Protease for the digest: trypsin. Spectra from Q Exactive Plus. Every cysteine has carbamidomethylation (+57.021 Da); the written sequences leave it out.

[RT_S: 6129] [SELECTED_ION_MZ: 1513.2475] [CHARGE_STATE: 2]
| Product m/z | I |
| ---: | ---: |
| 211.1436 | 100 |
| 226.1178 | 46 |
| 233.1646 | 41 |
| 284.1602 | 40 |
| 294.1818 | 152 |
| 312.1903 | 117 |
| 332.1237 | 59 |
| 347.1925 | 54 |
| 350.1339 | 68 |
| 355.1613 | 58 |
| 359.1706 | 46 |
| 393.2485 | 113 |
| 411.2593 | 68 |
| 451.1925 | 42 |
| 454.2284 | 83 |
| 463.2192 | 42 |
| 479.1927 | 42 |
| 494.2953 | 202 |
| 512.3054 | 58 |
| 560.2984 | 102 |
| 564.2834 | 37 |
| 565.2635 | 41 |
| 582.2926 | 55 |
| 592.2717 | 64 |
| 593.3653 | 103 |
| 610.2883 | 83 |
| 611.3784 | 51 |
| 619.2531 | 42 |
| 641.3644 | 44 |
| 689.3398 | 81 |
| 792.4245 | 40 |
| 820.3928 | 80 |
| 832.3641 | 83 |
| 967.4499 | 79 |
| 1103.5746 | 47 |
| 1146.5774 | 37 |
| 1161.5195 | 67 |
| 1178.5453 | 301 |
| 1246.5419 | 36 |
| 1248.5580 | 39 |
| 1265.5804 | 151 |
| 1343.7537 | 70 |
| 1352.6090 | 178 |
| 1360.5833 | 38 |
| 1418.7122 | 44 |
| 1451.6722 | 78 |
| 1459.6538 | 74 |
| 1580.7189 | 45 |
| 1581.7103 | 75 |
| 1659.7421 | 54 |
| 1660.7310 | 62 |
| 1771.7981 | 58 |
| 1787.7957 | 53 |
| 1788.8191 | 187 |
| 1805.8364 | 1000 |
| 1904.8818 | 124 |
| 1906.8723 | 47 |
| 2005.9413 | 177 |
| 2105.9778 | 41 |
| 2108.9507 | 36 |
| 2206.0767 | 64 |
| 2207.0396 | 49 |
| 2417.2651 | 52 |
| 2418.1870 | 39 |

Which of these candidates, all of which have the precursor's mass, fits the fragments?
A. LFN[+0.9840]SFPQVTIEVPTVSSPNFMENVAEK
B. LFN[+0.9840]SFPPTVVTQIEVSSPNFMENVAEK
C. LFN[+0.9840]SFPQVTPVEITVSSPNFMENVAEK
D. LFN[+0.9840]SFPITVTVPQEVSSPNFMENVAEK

D
Count of matched b and y ions: 12 for A, 14 for B, 12 for C and 16 for D.

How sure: 0.95
Peak annotations:
211.1436	PI internal
226.1178	PQ internal
233.1646	a2
294.1818	PIT-H2O internal
312.1903	PIT internal
332.1237	FN[+0.9840]S-H2O internal
347.1925	y3
350.1339	FN[+0.9840]S internal
355.1613	PQE internal
359.1706	PNF internal
411.2593	PITV internal
454.2284	VPQE internal
463.2192	b4
512.3054	PITVT internal
560.2984	y5
582.2926	a5
592.2717	b5-H2O
610.2883	b5
619.2531	PNFME internal
689.3398	y6
820.3928	y7
967.4499	y8
1103.5746	b10-H2O
1161.5195	y10-NH3
1178.5453	y10
1248.5580	y11-NH3
1265.5804	y11
1352.6090	y12
1451.6722	y13
1580.7189	y14
1581.7103	y14 13C
1787.7957	y16-H2O
1788.8191	y16-NH3
1805.8364	y16
1904.8818	y17
2005.9413	y18
2206.0767	b20